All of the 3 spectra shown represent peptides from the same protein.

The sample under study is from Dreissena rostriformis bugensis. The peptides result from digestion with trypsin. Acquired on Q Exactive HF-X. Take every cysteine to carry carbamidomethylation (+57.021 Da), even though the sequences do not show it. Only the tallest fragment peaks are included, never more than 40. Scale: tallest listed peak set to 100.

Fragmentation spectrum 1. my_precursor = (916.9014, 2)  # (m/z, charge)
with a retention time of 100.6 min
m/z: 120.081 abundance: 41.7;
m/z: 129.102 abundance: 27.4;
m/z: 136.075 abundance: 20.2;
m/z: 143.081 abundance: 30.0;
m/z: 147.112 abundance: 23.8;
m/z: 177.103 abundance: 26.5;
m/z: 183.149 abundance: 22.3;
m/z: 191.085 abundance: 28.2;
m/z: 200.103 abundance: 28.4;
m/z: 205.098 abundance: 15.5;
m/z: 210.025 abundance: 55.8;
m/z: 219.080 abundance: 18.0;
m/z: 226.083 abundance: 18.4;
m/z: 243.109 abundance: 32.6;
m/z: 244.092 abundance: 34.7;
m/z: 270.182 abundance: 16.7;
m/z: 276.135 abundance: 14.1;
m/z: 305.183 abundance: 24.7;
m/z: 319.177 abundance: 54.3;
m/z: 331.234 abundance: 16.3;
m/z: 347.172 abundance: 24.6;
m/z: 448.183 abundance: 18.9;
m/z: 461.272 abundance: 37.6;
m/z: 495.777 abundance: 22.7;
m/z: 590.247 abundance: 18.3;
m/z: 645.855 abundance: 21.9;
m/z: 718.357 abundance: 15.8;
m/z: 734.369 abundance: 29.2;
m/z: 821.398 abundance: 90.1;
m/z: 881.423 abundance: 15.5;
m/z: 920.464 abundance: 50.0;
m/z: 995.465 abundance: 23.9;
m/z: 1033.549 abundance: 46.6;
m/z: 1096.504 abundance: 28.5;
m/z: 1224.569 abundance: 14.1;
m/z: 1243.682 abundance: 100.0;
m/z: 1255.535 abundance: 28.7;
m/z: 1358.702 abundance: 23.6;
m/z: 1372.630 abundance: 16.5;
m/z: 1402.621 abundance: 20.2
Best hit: SMNQEFTNYEEELAK
Match confidence: very strong, 99%
Alternative assignments: none in contention
Labelled peaks:
* 147.112 = y1
* 331.234 = y3
* 718.357 = y6
* 881.423 = y7
* 995.465 = y8
* 1096.504 = y9
* 1372.630 = y11
* 219.080 = b2
* 129.102 = y1-H2O
* 191.085 = a2
* 120.081 = immonium F
* 136.075 = immonium Y

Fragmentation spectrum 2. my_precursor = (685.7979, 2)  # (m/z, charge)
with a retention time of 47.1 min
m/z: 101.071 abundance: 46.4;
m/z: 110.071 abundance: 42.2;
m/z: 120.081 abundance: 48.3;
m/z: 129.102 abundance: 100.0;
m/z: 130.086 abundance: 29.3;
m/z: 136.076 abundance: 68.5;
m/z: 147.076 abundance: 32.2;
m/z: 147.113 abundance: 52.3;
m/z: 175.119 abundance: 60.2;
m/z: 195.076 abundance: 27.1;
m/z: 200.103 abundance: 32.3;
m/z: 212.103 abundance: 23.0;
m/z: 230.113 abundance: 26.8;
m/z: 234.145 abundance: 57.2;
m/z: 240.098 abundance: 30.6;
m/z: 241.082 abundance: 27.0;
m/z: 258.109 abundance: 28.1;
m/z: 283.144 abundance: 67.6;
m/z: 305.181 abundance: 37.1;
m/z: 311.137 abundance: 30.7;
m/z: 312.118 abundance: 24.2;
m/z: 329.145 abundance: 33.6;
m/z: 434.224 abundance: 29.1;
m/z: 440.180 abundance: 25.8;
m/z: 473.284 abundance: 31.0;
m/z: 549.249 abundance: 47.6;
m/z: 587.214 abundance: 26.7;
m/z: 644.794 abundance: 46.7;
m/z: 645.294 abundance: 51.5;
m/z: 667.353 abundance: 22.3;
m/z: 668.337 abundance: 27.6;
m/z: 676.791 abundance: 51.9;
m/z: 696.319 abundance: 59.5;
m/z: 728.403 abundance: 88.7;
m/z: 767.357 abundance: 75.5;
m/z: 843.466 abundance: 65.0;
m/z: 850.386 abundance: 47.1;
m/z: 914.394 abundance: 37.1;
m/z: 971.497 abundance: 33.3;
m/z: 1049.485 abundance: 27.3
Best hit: QEAQM[+15.9949]AFDEASK
Match confidence: very strong, 99%
Alternative assignments: none in contention
Labelled peaks:
* 147.113 = y1
* 234.145 = y2
* 305.181 = y3
* 434.224 = y4
* 549.249 = y5
* 696.319 = y6
* 767.357 = y7
* 914.394 = y8
* 258.109 = b2
* 329.145 = b3
* 129.102 = y1-H2O
* 130.086 = y1-NH3
* 1049.485 = y10-CH4SO
* 240.098 = b2-H2O
* 241.082 = b2-NH3
* 311.137 = b3-H2O
* 312.118 = b3-NH3
* 440.180 = b4-NH3
* 587.214 = b5-NH3
* 101.071 = a1
* 230.113 = a2
* 676.791 = precursor-H2O^2
* 200.103 = int AQ
* 120.081 = immonium F

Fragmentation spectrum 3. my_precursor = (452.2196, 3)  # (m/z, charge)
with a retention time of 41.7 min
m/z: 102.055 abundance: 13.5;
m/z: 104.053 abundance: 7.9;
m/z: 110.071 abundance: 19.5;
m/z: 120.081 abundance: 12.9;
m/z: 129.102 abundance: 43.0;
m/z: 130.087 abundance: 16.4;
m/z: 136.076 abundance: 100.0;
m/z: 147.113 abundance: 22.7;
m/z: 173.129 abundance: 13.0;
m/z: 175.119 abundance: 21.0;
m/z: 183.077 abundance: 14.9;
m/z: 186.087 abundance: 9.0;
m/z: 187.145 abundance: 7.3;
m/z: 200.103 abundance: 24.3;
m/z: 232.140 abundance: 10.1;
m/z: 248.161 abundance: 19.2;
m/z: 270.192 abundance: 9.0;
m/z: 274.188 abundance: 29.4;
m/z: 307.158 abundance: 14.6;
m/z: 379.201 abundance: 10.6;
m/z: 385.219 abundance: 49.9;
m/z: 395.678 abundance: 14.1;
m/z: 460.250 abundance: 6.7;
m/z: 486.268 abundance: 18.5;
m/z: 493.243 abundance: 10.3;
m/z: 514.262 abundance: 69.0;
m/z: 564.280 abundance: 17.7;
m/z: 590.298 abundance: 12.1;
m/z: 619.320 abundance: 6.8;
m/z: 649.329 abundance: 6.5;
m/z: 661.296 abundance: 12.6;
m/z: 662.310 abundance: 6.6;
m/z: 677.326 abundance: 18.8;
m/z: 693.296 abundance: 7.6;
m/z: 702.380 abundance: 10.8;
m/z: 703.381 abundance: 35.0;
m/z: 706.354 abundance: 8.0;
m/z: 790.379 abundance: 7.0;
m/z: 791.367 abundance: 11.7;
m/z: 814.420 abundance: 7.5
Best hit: RIDEYNANMTK
Match confidence: very strong, 99%
Alternative assignments: none in contention
Labelled peaks:
* 147.113 = y1
* 248.161 = y2
* 379.201 = y3
* 493.243 = y4
* 564.280 = y5
* 270.192 = b2
* 385.219 = b3
* 514.262 = b4
* 677.326 = b5
* 791.367 = b6
* 129.102 = y1-H2O
* 130.087 = y1-NH3
* 661.296 = y6-NH3
* 486.268 = a4
* 649.329 = a5
* 186.087 = int NA
* 102.055 = immonium E
* 104.053 = immonium M
* 136.076 = immonium Y

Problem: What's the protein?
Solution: Laminin subunit beta-1 (DPMN_004230, A0A9D4RVI1, Dreissena polymorpha).